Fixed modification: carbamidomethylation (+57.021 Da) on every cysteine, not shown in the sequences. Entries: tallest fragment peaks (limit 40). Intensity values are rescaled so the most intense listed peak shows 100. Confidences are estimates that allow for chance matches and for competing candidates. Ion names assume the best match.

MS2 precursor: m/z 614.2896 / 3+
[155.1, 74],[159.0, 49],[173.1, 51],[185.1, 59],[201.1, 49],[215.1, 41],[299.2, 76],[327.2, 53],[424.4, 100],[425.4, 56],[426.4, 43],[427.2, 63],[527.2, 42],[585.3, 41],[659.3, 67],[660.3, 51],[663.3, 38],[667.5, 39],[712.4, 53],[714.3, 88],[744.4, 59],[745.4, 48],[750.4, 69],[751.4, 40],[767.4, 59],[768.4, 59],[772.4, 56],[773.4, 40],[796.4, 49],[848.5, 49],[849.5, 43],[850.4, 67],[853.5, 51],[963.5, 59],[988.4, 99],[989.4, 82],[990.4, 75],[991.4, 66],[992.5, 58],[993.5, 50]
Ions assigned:
mz,ion
714.3,y6
850.4,y7
185.1,y1
963.5,y8
712.4,y12++
327.2,y3
159.0,b2
585.3,y5
Shortlist: {"ASMQAEMELK[+8.0142]EEEAAR[+10.0083]": "99%"}
Formula: C61[13C]12H123N15[15N]6O29S2
Theoretical neutral mass: 1839.8462 Da
Backbone bonds with an ion: 8 of 15
Observed mass: 1839.847 Da
Residues the ladder does not order: A1-S2, M3-Q4, A5-E8

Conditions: The material is from Homo sapiens. Measured on Orbitrap Fusion. The fragment scans are low resolution (about ±0.5 m/z).